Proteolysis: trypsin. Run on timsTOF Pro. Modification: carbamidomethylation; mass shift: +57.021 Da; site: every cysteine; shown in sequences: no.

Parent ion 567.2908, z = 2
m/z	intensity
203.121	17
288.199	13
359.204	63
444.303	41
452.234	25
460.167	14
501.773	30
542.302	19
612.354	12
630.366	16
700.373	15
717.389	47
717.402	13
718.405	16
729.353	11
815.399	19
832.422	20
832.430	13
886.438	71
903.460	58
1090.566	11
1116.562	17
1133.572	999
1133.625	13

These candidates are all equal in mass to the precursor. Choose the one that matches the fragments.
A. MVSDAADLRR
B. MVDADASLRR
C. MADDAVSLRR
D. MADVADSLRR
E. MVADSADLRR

The answer is MVADSADLRR, option E. Matches among the b and y ions: 5 for A, 6 for B, 2 for C, 4 for D and 8 for E.

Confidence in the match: confident
Peak assignments: 203.121 [a2]; 359.204 [y6^2+]; 444.303 [y3]; 452.234 [y8^2+]; 501.773 [y9^2+]; 542.302 [y4-NH3]; 612.354 [y5-H2O]; 630.366 [y5]; 700.373 [y6-NH3]; 717.402 [y6]; 815.399 [y7-NH3]; 832.430 [y7]; 886.438 [y8-NH3]; 903.460 [y8]; 1133.572 [precursor]